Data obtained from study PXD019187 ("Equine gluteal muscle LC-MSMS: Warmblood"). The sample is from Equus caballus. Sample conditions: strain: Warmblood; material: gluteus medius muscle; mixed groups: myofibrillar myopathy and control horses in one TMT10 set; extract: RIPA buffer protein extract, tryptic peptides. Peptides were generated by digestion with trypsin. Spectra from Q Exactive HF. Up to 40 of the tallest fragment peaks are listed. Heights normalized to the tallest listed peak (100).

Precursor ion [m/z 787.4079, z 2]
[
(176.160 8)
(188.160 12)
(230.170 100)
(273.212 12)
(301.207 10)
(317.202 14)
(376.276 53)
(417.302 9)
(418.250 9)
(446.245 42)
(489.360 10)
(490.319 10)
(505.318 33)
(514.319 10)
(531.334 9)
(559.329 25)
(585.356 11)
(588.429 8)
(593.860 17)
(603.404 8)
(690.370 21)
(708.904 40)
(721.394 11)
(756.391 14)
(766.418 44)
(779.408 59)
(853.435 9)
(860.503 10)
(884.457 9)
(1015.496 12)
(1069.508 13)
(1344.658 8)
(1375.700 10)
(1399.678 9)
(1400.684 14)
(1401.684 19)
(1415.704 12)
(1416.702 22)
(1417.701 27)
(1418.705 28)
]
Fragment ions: 376.276 y1, 505.318 y2, 721.394 y4, 884.457 y5, 1015.496 y6, 317.202 b1, 446.245 b2, 559.329 b3, 690.370 b4, 853.435 b5, 1069.508 b7, 418.250 a2, 531.334 a3, 230.170 tag ion
Hits:
  (tmt)-SEIMYTDEK(tmt) - high
Modified residues: a TMT 6/10/11-plex tag on the N-terminus and a TMT 6/10/11-plex tag on K9; Monoisotopic mass: 1572.8111 Da; Precursor mass error: -6.3 ppm; Share of listed intensity explained: 45%; Bond coverage: 7 of 8; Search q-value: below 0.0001; Neutral mass: 1572.801 Da; Order taken from the database: T6-D7